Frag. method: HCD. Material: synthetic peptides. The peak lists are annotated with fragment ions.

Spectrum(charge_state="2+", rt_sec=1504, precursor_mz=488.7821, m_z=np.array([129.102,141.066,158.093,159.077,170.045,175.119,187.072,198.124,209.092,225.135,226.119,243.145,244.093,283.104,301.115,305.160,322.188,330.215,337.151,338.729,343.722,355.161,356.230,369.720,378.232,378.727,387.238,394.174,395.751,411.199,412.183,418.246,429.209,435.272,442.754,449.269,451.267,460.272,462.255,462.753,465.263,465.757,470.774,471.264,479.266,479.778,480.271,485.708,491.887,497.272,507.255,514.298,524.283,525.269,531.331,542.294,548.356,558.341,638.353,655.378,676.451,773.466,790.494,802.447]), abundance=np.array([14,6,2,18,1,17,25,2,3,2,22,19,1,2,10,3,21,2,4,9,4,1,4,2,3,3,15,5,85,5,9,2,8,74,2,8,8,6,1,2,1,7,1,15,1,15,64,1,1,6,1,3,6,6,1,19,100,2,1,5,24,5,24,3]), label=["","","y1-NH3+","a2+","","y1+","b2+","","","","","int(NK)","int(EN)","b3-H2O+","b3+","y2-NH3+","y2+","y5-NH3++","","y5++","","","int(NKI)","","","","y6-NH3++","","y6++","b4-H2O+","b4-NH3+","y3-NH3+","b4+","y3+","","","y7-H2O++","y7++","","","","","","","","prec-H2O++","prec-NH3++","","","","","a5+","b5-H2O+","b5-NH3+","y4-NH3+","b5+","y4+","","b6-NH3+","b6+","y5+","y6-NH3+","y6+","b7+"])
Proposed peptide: GENKILFR
Certainty: 99%
Alternatives: none close
Mods: none; Calculated mass: 975.5502 Da; Explained intensity: 83%; Cleavages seen: 7 of 7; Neutral mass: 975.550 Da